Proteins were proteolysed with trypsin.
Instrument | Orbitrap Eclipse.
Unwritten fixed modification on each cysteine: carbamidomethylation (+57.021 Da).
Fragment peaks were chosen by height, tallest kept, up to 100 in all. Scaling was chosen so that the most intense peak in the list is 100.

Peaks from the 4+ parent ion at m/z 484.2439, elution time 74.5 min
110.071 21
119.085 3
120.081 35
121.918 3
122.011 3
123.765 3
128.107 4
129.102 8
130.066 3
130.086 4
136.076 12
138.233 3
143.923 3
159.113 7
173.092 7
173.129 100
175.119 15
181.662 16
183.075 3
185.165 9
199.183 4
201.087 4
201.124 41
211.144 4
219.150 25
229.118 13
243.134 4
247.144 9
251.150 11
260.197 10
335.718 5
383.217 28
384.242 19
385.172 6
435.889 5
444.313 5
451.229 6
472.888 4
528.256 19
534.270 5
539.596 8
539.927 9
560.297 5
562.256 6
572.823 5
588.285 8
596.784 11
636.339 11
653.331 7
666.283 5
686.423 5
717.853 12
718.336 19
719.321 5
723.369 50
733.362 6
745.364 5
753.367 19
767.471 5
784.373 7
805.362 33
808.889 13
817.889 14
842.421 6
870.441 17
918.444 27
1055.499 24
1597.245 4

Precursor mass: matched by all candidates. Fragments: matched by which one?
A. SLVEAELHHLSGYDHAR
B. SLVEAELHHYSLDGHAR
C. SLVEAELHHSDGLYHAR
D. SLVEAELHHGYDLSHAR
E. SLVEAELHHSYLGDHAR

It's A: SLVEAELHHLSGYDHAR.

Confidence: almost certain, 99%
Fragment ions:
mz,ion
110.071,imm. H
136.076,imm. Y
173.092,internal EA-CO
173.129,a2
175.119,y1
183.075,internal EA-H2O
201.087,internal EA
201.124,b2
229.118,internal VE
243.134,internal EL
251.150,internal LH
383.217,y3
435.889,y11^3
451.229,internal AELH
528.256,y9^2
596.784,y10^2
653.331,y11^2
717.853,y12^2
718.336,y6
753.367,y13^2
805.362,y7
808.889,y14-H2O^2
817.889,y14^2
918.444,y8
1055.499,y9